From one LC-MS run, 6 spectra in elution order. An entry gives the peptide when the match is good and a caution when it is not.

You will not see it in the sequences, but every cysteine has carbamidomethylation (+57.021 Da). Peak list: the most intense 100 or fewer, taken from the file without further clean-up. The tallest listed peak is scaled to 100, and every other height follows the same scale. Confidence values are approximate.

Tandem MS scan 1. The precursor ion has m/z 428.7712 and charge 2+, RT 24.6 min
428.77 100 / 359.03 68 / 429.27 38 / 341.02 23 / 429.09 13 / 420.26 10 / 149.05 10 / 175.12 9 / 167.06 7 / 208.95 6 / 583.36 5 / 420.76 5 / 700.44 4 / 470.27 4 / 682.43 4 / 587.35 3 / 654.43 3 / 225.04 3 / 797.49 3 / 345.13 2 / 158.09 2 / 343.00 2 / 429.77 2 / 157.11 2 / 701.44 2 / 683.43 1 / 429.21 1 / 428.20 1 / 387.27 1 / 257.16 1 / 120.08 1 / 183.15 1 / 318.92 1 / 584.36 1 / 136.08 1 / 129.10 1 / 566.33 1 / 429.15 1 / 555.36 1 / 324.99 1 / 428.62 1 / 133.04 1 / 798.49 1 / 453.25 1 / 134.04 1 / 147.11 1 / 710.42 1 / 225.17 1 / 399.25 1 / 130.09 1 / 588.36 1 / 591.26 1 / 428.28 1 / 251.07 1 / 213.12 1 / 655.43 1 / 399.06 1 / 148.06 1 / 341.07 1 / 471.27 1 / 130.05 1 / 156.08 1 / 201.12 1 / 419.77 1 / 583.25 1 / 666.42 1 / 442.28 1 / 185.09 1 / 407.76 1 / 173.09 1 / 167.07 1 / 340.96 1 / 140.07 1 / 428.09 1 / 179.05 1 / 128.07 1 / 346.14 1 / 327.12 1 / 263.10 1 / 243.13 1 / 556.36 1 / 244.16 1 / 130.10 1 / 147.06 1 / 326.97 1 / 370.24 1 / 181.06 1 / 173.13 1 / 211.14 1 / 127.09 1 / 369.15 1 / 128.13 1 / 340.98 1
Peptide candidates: {"RIAEIVR": "90%"}
Interpreted peaks: 175.12 = y1, 387.27 = y3, 587.35 = y5, 700.44 = y6, 470.27 = b4, 583.36 = b5, 682.43 = b6, 157.11 = y1-H2O, 158.09 = y1-NH3, 257.16 = y2-NH3, 370.24 = y3-NH3, 453.25 = b4-NH3, 566.33 = b5-NH3, 442.28 = a4, 555.36 = a5, 654.43 = a6, 419.77 = parent-H2O^2+, 420.26 = parent-NH3^2+, 428.77 = parent^2+, 420.76 = parent-NH3^2+ M+1, 556.36 = a5 M+1, 584.36 = b5 M+1, 588.36 = y5 M+1, 655.43 = a6 M+1, 683.43 = b6 M+1, 701.44 = y6 M+1

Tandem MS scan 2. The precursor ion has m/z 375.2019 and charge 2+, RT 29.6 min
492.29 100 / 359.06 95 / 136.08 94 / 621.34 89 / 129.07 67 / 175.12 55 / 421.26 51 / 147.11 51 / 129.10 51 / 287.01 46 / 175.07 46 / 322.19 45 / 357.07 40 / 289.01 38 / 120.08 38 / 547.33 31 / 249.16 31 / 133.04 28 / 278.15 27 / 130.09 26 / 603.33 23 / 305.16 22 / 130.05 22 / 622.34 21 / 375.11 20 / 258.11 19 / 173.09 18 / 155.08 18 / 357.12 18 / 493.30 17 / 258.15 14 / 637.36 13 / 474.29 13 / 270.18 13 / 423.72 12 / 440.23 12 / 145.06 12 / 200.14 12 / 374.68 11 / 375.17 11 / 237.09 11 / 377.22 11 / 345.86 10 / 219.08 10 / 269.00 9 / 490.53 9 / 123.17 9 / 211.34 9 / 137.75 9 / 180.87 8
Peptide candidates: {"GAEAVFR": "90%"}
Interpreted peaks: 175.12 = y1, 322.19 = y2, 421.26 = y3, 492.29 = y4, 621.34 = y5, 129.07 = b2, 258.11 = b3, 305.16 = y2-NH3, 603.33 = y5-H2O, 120.08 = imm. F, 493.30 = y4 M+1, 622.34 = y5 M+1

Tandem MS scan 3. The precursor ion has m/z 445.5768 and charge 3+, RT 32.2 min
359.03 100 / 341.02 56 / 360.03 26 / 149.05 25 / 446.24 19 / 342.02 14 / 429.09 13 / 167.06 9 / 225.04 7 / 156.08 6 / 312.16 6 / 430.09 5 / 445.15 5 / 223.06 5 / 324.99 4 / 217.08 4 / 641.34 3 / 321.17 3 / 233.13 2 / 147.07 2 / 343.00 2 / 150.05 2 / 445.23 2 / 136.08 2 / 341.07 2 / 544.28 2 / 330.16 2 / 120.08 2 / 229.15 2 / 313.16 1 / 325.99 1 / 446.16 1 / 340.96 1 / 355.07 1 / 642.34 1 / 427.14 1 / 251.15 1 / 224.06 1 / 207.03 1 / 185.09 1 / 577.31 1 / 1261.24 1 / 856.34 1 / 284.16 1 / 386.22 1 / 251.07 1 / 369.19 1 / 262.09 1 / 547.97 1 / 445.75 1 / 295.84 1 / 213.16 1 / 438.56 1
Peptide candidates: {"IHGSISVPSAPNR": "55%", "something else": "45%"}
Interpreted peaks: 386.22 = y3, 544.28 = y5, 641.34 = y6, 321.17 = y6^2+, 251.15 = b2, 369.19 = y3-NH3, 577.31 = b6-H2O, 642.34 = y6 M+1

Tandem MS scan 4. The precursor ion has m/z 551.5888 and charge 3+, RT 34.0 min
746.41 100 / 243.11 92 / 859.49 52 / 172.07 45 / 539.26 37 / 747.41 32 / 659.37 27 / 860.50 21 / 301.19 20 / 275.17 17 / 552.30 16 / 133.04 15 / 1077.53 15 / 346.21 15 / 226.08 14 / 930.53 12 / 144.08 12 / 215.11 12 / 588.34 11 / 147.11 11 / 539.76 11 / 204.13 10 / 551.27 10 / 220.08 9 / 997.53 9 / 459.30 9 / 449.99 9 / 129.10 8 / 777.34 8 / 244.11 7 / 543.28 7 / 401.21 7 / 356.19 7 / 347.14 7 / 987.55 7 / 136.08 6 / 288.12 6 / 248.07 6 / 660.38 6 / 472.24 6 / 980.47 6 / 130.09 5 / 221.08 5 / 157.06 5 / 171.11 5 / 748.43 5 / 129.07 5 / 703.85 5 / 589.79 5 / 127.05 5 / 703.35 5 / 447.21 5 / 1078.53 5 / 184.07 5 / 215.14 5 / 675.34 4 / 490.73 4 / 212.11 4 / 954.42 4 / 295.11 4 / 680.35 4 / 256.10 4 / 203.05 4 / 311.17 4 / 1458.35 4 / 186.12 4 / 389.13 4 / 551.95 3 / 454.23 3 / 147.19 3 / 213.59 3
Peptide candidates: no reliable match
Some peaks fit a peptide that may have been co-isolated: NGAISAEIAAGK, charge 2, m/z 551.30; its peaks: 147.11 = y1, 172.07 = b2, 204.13 = y2, 243.11 = b3, 275.17 = y3, 346.21 = y4, 356.19 = b4, 459.30 = y5, 588.34 = y6, 659.37 = y7, 746.41 = y8, 859.49 = y9, 930.53 = y10, 987.55 = y11

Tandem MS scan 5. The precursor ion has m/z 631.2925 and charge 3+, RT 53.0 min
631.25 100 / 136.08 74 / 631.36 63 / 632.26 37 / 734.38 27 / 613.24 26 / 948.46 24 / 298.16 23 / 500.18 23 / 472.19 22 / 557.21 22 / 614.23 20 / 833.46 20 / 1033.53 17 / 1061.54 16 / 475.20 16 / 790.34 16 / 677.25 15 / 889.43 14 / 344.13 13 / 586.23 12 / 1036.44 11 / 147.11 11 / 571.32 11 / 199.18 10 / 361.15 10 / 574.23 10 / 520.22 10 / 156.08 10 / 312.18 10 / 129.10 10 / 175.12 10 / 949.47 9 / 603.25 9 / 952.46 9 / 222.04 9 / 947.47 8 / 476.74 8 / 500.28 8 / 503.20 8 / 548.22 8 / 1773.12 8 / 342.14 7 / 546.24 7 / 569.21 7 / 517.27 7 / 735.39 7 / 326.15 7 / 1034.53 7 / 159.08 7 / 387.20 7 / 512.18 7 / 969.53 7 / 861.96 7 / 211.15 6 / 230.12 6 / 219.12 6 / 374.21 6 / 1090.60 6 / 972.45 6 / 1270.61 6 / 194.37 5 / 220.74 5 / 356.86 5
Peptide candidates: no reliable match

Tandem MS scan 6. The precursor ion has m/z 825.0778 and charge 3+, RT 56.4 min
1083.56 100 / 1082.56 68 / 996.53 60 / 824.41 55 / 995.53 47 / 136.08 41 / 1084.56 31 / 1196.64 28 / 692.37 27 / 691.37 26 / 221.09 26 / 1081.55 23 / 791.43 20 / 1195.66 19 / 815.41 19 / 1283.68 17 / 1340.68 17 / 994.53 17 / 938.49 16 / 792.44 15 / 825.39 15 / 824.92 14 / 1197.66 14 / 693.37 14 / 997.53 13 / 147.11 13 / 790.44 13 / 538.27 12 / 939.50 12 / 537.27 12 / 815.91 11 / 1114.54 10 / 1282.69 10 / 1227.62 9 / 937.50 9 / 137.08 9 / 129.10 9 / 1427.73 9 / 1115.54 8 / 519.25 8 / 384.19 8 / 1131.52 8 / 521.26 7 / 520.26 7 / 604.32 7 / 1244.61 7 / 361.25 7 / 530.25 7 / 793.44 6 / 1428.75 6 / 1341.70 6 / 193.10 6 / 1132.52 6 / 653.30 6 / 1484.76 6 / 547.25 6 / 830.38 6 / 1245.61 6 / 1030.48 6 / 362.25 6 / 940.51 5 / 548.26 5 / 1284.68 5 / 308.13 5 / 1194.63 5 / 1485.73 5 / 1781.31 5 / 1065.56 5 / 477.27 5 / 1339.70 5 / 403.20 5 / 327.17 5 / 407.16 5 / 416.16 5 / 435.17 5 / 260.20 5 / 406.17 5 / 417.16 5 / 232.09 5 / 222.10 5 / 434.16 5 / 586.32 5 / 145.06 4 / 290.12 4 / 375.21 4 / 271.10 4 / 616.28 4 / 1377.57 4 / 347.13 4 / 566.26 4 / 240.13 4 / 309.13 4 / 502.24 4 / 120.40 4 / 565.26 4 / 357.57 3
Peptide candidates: not identified

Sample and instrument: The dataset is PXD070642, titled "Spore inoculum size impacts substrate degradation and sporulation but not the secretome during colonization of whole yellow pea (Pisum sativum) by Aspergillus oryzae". Organisms in this study: Lathyrus oleraceus and Aspergillus oryzae RIB40. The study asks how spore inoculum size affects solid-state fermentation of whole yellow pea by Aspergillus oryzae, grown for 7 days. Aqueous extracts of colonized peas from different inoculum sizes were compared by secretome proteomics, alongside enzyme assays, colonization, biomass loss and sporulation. Aqueous extracts of colonized peas; SDC lysis, TCEP/CAA reduction-alkylation, Lys-C/trypsin digestion, C18 cleanup; nanoLC C18 85 min gradient, Orbitrap Exploris 480 DDA HCD, technical triplicates. Sample conditions: material: aqueous extract of colonized pea; time: 7 days; medium: whole yellow pea (solid-state fermentation). The peptides result from digestion with trypsin. Which instrument? Orbitrap Exploris 480.